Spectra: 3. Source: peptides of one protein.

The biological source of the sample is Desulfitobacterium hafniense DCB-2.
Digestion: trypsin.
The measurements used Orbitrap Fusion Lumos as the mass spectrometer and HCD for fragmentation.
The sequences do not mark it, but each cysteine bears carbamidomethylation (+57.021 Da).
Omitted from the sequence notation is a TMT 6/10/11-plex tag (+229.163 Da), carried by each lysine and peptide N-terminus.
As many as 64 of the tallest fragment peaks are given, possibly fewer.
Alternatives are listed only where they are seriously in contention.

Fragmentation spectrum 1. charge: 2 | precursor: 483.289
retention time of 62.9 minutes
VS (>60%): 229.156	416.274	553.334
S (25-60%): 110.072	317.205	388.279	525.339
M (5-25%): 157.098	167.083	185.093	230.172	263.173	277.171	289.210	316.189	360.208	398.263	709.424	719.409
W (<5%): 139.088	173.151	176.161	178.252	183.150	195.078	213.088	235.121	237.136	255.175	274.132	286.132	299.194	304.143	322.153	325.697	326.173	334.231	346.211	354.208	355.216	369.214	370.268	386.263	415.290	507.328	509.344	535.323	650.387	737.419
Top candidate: SVHPSPL
Probability correct: 95%
Lower-ranked matches: none close
Annotated peaks: 110.07 = imm. H; 157.10 = internal PS-28; 167.08 = internal PS-18; 185.09 = internal PS; 229.16 = y2; 230.17 = intact tag; 235.12 = internal HP; 237.14 = internal VH; 289.21 = a1; 304.14 = internal HPS-18; 316.19 = y3; 317.21 = b1; 322.15 = internal HPS; 325.70 = b4(2+); 360.21 = b5-18(2+); 369.21 = b5(2+); 388.28 = a2; 398.26 = b2-18; 416.27 = b2; 525.34 = a3; 535.32 = b3-18; 553.33 = b3; 650.39 = b4; 709.42 = a5; 719.41 = b5-18; 737.42 = b5

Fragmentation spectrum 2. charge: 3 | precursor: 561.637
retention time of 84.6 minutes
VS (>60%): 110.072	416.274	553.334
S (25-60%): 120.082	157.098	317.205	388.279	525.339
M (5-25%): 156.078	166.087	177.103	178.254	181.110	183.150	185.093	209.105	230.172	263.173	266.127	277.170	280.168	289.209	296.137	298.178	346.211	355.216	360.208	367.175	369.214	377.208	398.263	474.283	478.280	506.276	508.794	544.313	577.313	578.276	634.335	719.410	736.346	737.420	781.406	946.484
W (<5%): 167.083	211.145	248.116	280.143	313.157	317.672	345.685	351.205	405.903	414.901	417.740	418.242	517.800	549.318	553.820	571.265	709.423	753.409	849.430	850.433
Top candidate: SVHPSPLSAHAGFF
Probability correct: 99%
Lower-ranked matches: none close
Annotated peaks: 110.07 = imm. H; 120.08 = imm. F; 157.10 = internal PS-28; 166.09 = y1; 167.08 = internal PS-18; 181.11 = internal AH-28; 183.15 = internal PL-28; 185.09 = internal PS; 209.11 = internal AH; 211.15 = internal PL; 230.17 = intact tag; 266.13 = internal HAG; 277.17 = b3(2+); 280.14 = internal AHA; 280.17 = internal SPL-18; 289.21 = a1; 296.14 = internal SAH; 298.18 = internal SPL; 313.16 = y2; 317.21 = b1; 360.21 = b5-18(2+); 367.18 = internal SAHA; 369.21 = b5(2+); 388.28 = a2; 398.26 = b2-18; 416.27 = b2; 417.74 = b6(2+); 474.28 = b7(2+); 506.28 = internal PLSAH; 508.79 = b8-18(2+); 517.80 = b8(2+); 525.34 = a3; 544.31 = b9-18(2+); 553.33 = b3; 577.31 = internal PLSAHA; 578.28 = y5; 709.42 = a5; 719.41 = b5-18; 736.35 = y7; 737.42 = b5; 849.43 = y8; 850.43 = y8 13C; 946.48 = y9

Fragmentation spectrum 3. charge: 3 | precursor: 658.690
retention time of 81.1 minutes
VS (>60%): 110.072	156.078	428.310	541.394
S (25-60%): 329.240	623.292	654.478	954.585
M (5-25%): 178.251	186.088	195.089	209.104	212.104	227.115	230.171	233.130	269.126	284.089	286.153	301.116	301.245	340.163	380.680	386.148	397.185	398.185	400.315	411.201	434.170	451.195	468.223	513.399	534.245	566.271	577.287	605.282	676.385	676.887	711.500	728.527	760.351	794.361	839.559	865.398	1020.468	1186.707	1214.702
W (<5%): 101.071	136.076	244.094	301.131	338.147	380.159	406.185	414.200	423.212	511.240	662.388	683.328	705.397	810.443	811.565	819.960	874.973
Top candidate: VVILGQDPYHGPNQAH
Probability correct: 99%
Lower-ranked matches: none close
Annotated peaks: 101.07 = imm. Q; 110.07 = imm. H; 136.08 = imm. Y; 156.08 = y1; 186.09 = internal GQ; 195.09 = internal HG; 209.10 = y2-18; 212.10 = internal PN; 227.12 = y2; 230.17 = intact tag; 244.09 = internal QD; 269.13 = internal GPN; 301.12 = internal GQD; 301.13 = internal YH; 301.25 = a1; 329.24 = b1; 338.15 = y3-17; 340.16 = internal PNQ; 380.68 = y7(2+); 397.19 = internal GPNQ; 398.19 = internal PYH; 400.32 = a2; 406.19 = internal HGPN; 411.20 = internal PNQA; 414.20 = internal LGQD; 428.31 = b2; 513.40 = a3; 541.39 = b3; 566.27 = y5; 623.29 = y6; 654.48 = b4; 676.39 = b10(2+); 676.89 = b10(2+) 13C; 711.50 = b5; 760.35 = y7; 810.44 = b13(2+); 811.57 = a6; 839.56 = b6; 954.59 = b7; 1020.47 = y9; 1186.71 = a9; 1214.70 = b9

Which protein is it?
Uracil-DNA glycosylase (ung, B8FSV8).

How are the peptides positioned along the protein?
VVILGQDPYHGPNQAH (58-73), SVHPSPL (183-189), SVHPSPLSAHAGFF (183-196).

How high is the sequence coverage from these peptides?
A total of 30 of 223 residues (13%).